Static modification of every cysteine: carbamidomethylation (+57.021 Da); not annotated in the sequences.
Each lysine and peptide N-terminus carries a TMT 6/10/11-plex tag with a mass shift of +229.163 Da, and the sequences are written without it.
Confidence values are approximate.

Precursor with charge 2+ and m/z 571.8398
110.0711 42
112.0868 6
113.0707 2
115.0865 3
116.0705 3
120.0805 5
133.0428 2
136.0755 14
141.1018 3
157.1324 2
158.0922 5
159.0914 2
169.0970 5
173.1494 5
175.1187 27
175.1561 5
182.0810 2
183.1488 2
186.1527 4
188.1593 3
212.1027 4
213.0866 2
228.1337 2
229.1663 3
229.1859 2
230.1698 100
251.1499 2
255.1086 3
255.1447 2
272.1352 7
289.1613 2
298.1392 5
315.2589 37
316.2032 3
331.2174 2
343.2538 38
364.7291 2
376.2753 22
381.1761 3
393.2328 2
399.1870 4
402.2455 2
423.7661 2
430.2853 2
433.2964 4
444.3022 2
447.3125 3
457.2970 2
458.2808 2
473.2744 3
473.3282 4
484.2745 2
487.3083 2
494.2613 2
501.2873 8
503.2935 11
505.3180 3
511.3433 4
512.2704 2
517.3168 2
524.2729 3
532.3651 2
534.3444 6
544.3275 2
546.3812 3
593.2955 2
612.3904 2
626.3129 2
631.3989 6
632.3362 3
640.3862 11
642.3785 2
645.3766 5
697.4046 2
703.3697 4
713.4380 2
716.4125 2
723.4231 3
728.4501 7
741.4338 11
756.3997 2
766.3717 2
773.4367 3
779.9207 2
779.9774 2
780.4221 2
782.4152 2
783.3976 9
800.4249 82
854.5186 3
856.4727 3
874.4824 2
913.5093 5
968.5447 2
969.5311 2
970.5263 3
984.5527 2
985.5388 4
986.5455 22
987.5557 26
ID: IPAETLNR [very strong, 99%]
Modified residues: only the fixed ones; Elemental formula: C47[13C]4H88N13[15N]O15; Intensity explained: 54%; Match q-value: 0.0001; Residues the ladder does not order: none
Fragment assignments:
mz,ion
112.0868,Imm-R-17
158.0922,y1-17
175.1187,y1
230.1698,whole tag
272.1352,y2-17
289.1613,y2
298.1392,internal-PAE
315.2589,a1
343.2538,b1
399.1870,internal-PAET
402.2455,y3
503.2935,y4
511.3433,b3
512.2704,internal-PAETL
612.3904,a4
626.3129,internal-PAETLN
632.3362,y5
640.3862,b4
703.3697,y6
713.4380,a5
723.4231,b5-18
741.4338,b5
782.4152,y7-18
783.3976,y7-17
800.4249,y7
854.5186,b6

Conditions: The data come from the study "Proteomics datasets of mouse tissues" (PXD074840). The sample comes from Mus musculus. Protein cleavage by trypsin. Spectra were acquired by HCD fragmentation; the instrument was Orbitrap Exploris 240.